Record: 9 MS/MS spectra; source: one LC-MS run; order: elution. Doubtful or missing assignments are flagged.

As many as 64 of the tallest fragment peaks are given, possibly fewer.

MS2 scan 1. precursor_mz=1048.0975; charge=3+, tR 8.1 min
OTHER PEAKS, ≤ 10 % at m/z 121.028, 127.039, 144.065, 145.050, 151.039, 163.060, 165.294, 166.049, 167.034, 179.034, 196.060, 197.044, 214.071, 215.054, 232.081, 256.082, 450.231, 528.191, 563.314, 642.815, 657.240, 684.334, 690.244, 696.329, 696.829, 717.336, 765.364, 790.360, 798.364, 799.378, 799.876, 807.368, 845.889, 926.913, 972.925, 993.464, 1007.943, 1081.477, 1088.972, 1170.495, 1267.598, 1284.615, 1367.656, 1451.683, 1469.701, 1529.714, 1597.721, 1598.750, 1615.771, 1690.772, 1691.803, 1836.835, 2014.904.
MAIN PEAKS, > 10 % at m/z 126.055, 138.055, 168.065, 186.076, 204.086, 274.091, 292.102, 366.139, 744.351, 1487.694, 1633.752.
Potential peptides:
  YKN(HexNAc3Hex5Fuc1NeuAc1)NSDISSTR via the M+1 peak - very likely
Modified residues: an N-glycan of composition HexNAc3Hex5Fuc1NeuAc1 on N3
Formula: C123H201N21O73
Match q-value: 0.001
Assigned peaks:
ox HexNAc fragment: 138.055
ox HexNAc fragment: 144.065
ox HexNAc-2H2O: 168.065
ox HexNAc-H2O: 186.076
ox HexNAc: 204.086
ox NeuAc-H2O: 274.091
ox NeuAc: 292.102
ox HexHexNAc: 366.139
y4: 450.231
ox Hex2HexNAc: 528.191
y5: 563.314
Y0²⁺: 642.815
ox HexHexNAcNeuAc: 657.240
Y1²⁺: 744.351
y7: 765.364
Y2²⁺: 845.889
Y3²⁺: 926.913
y9: 993.464
Y4²⁺: 1007.943
Y5²⁺: 1088.972
Y0: 1284.615
Y1: 1487.694
Y1+Fuc: 1633.752
Y2: 1690.772
Y2+Fuc: 1836.835
Y4: 2014.904

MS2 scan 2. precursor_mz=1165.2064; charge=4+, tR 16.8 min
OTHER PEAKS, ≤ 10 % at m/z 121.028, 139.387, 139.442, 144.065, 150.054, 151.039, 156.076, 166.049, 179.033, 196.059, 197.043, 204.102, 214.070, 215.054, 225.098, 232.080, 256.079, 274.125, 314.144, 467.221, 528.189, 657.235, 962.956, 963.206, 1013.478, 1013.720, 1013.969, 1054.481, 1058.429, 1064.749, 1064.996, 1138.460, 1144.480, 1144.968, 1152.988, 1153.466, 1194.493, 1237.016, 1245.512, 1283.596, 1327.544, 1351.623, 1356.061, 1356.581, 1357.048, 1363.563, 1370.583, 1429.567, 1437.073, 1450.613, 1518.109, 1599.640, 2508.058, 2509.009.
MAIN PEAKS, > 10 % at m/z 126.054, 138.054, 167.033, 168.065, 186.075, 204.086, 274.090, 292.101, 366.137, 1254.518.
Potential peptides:
  SHEIWTHSC(cam)PQSPGN(HexNAc4Hex5Fuc1NeuAc2)GTDASH via the M+2 peak - very likely
Modified residues: carbamidomethylation on C9 and an N-glycan of composition HexNAc4Hex5Fuc1NeuAc2 on N15
Formula: C185H283N37O100S
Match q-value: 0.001
Assigned peaks:
ox HexNAc fragment: 138.054
ox HexNAc fragment: 144.065
y1: 156.076
ox HexNAc-2H2O: 168.065
ox HexNAc-H2O: 186.075
ox HexNAc: 204.086
b2: 225.098
ox NeuAc-H2O: 274.090
ox NeuAc: 292.101
y3: 314.144
ox HexHexNAc: 366.137
b4: 467.221
ox Hex2HexNAc: 528.189
ox HexHexNAcNeuAc: 657.235
b9: 1138.460
Y0²⁺: 1152.988
Y1²⁺: 1254.518
y13: 1327.544
Y2²⁺: 1356.061
b11: 1363.563
Y3²⁺: 1437.073
b12: 1450.613
Y4²⁺: 1518.109
Y1: 2508.058

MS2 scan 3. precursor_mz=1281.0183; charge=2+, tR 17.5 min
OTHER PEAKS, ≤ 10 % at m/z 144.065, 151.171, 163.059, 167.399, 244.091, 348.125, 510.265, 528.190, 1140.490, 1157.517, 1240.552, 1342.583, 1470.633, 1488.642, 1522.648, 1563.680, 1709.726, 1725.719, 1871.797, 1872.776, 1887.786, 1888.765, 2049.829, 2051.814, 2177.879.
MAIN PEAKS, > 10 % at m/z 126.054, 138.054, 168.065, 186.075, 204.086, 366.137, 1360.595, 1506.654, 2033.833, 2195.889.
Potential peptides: unknown

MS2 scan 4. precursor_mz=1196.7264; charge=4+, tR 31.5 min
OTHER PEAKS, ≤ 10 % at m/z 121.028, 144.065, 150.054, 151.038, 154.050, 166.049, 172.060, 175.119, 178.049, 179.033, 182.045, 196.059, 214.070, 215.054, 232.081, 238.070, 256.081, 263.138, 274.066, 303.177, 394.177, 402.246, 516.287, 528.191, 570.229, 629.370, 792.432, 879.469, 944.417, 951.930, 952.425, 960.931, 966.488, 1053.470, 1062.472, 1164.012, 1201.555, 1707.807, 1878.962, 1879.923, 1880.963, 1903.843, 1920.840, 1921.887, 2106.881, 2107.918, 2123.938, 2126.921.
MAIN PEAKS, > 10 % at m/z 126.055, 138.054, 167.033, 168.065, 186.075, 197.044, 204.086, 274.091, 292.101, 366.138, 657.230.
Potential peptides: not identified

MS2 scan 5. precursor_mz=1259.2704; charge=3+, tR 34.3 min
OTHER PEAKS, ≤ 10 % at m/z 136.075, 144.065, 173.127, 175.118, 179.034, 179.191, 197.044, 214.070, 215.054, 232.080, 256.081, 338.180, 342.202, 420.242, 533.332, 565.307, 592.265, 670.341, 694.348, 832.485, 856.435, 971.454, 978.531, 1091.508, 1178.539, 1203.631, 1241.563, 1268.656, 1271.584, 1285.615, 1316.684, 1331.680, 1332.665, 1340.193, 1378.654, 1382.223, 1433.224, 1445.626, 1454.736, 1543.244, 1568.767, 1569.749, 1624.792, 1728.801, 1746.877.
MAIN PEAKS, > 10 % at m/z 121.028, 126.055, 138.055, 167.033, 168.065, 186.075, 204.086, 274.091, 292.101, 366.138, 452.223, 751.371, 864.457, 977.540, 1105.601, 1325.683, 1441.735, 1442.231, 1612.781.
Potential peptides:
  MVSHHNLTTGATLINEQWLLTTAK with an N-glycan of about 1095 Da, composition not settled, taking the precursor as the M+1 isotope peak - very likely
Assigned peaks:
ox HexNAc fragment: 138.055
ox HexNAc fragment: 144.065
ox HexNAc-2H2O: 168.065
ox HexNAc-H2O: 186.075
ox HexNAc: 204.086
ox HexHexNAc: 366.138
y4: 420.242
y5: 533.332
b5: 592.265
y7: 832.485
y18-H2O²⁺: 978.531
y10: 1203.631
Y0²⁺: 1340.193
Y1²⁺: 1441.735
Y1²⁺ 13C: 1442.231

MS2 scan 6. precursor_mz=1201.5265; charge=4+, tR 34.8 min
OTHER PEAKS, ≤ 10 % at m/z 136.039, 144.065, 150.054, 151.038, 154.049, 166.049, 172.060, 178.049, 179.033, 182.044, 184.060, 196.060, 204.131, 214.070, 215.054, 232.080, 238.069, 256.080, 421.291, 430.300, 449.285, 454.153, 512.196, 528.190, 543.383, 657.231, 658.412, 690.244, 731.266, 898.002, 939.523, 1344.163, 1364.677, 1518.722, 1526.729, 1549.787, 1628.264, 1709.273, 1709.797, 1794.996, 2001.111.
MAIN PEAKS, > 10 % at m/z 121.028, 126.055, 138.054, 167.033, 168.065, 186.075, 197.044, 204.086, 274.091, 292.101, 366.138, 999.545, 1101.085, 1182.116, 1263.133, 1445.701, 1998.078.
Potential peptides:
  VVLHPN(HexNAc5Hex6Fuc1NeuAc3)YSQVDIGLIK via the M+1 peak - very likely
Modified residues: an N-glycan of composition HexNAc5Hex6Fuc1NeuAc3 on N6
Formula: C198H321N29O106
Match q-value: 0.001
Assigned peaks:
ox HexNAc fragment: 138.054
ox HexNAc fragment: 144.065
ox HexNAc-2H2O: 168.065
ox HexNAc-H2O: 186.075
ox HexNAc: 204.086
ox NeuAc-H2O: 274.091
ox NeuAc: 292.101
ox HexHexNAc: 366.138
a4: 421.291
y4: 430.300
b4: 449.285
ox HexHexNAcFuc: 512.196
ox Hex2HexNAc: 528.190
y5: 543.383
ox HexHexNAcNeuAc: 657.231
y6: 658.412
Y0²⁺: 898.002
Y1²⁺: 999.545
Y2²⁺: 1101.085
Y3²⁺: 1182.116
Y4²⁺: 1263.133
Y5²⁺: 1344.163
Y0: 1794.996
Y1: 1998.078

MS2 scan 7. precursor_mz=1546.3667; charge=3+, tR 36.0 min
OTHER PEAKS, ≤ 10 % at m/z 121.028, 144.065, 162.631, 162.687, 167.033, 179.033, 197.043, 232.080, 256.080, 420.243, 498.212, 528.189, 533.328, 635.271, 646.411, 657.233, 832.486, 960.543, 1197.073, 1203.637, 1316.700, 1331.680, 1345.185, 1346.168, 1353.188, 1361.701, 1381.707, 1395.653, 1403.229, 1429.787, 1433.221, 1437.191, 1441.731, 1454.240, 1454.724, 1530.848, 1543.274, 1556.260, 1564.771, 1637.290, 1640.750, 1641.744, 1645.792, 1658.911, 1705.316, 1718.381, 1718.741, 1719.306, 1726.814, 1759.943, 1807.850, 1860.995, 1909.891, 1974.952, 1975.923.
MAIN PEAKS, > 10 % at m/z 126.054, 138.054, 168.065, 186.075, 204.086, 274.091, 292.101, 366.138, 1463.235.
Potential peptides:
  MVSHHNLTTGATLINEQWLLTTAK carrying about 1956 Da of N-glycan of unsettled composition, taking the precursor as the M+2 isotope peak - very likely
Assigned peaks:
ox HexNAc fragment: 138.054
ox HexNAc fragment: 144.065
ox HexNAc-2H2O: 168.065
ox HexNAc-H2O: 186.075
ox HexNAc: 204.086
ox HexHexNAc: 366.138
y4: 420.243
ox Hex2HexNAc: 528.189
y5: 533.328
y6: 646.411
y7: 832.486
y8: 960.543
y10: 1203.637
y11: 1316.700
y12: 1429.787
Y1²⁺: 1441.731
y13: 1530.848
Y2²⁺: 1543.274
y15: 1658.911
Y4²⁺: 1705.316
y16: 1759.943
y17: 1860.995

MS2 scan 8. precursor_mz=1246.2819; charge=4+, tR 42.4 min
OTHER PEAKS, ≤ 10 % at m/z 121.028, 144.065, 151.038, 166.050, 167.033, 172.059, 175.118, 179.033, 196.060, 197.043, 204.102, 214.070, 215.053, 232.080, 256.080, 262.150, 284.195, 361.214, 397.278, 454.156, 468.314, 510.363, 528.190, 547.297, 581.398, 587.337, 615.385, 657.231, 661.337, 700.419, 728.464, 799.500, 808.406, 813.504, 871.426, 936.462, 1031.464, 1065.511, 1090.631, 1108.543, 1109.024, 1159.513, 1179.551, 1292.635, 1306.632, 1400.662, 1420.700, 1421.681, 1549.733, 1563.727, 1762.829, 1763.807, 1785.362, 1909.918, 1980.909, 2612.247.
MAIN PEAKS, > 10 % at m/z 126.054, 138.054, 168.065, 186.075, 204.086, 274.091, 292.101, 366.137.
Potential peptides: none found

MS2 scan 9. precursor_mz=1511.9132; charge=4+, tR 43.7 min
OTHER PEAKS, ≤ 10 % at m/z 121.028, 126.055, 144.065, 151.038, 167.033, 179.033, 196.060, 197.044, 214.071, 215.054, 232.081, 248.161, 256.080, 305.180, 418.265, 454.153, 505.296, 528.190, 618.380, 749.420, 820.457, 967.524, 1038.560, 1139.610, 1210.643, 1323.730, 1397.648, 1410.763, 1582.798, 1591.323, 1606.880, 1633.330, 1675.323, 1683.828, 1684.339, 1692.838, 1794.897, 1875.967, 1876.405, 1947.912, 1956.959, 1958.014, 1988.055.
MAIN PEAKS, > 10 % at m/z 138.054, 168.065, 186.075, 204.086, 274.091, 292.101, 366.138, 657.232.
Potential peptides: unknown

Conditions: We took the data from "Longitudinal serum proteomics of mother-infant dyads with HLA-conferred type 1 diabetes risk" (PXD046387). Species of origin: Homo sapiens. Serum proteomes were profiled longitudinally in mother-infant dyads with HLA-conferred type 1 diabetes susceptibility, where infants were weaned to extensively hydrolyzed or regular infant formula. Maternal samples were taken in pregnancy, at delivery and postpartum, and infant samples from cord blood onward, to study feeding effects, dyad correlations and perinatal and age-related changes. Sample details: material: serum; clinical group: HLA-conferred type 1 diabetes risk; time: time of delivery. Proteolytic enzyme: trypsin. MS/MS on Q Exactive HF, fragmentation by HCD.